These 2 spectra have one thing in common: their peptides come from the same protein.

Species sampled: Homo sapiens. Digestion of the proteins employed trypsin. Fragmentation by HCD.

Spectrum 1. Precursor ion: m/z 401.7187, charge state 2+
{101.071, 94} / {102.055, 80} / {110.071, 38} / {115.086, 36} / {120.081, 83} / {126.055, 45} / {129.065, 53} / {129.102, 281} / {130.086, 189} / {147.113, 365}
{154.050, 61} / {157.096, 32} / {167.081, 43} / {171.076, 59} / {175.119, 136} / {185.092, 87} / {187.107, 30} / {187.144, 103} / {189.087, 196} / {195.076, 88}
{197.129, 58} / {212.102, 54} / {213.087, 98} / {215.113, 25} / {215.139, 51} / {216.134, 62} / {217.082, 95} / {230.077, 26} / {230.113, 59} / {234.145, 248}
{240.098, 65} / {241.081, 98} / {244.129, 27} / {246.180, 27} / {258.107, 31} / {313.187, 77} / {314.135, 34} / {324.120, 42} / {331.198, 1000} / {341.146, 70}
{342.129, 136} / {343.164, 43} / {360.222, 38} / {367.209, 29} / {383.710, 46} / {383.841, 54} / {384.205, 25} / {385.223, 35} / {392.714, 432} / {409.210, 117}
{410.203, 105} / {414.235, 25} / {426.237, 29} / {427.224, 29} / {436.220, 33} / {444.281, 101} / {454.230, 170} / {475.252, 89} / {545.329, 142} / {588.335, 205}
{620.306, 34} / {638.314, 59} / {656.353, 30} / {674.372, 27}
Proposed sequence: QETLPSK (near certain, 99%)
Peak labels: 331.198 -> y3 | 392.714 -> precursor-H2O++ | 147.113 -> y1 | 129.102 -> y1-H2O | 234.145 -> y2 | 130.086 -> y1-NH3 | 454.230 -> b4-H2O | 545.329 -> y5 | 342.129 -> b3-NH3 | 187.144 -> internal TL-CO | 444.281 -> y4 | 241.081 -> b2-NH3 | 101.071 -> a1 | 185.092 -> internal PS | 102.055 -> immonium E | 313.187 -> y3-H2O | 341.146 -> b3-H2O | 240.098 -> b2-H2O | 216.134 -> y2-H2O | 638.314 -> b6-H2O | 230.113 -> a2 | 197.129 -> internal TL-H2O | 215.139 -> internal TL | 167.081 -> internal PS-H2O | 157.096 -> internal PS-CO | 258.107 -> b2 | 674.372 -> y6

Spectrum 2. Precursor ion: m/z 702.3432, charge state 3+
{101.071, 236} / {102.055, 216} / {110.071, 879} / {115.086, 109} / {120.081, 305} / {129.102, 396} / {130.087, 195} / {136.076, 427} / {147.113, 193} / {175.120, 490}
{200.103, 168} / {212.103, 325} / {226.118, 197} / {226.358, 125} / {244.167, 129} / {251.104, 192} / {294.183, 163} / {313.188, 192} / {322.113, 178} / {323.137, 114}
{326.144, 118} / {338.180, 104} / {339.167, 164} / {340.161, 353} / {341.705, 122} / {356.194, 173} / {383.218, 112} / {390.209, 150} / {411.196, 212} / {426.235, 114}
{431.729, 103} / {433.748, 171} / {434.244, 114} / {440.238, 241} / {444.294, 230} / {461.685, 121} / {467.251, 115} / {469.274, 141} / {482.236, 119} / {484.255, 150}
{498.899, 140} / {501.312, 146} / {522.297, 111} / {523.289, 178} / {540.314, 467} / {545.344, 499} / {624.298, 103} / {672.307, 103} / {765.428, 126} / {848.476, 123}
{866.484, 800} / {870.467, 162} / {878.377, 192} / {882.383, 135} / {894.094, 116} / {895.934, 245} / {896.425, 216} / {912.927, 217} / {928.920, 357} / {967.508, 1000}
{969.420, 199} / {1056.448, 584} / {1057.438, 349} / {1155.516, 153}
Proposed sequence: QNLLAPQNAVSSEETNDFK (near certain, 99%)
Peak labels: 1056.448 -> y9 | 540.314 -> b5 | 129.102 -> y1-H2O | 340.161 -> internal PQN | 120.081 -> immonium F | 101.071 -> a1 | 102.055 -> immonium E | 411.196 -> internal APQN | 969.420 -> y8 | 130.087 -> y1-NH3 | 147.113 -> y1 | 523.289 -> b5-NH3 | 356.194 -> b3 | 339.167 -> b3-NH3 | 294.183 -> y2 | 1155.516 -> y10 | 469.274 -> b4 | 882.383 -> y7 | 765.428 -> b7 | 522.297 -> b5-H2O | 338.180 -> b3-H2O | 624.298 -> y5

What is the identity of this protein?
Osteopontin (SPP1, P10451).

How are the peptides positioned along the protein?
QNLLAPQNAVSSEETNDFK (52-70), QETLPSK (71-77).

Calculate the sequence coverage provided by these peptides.
26 of its 314 residues (8%).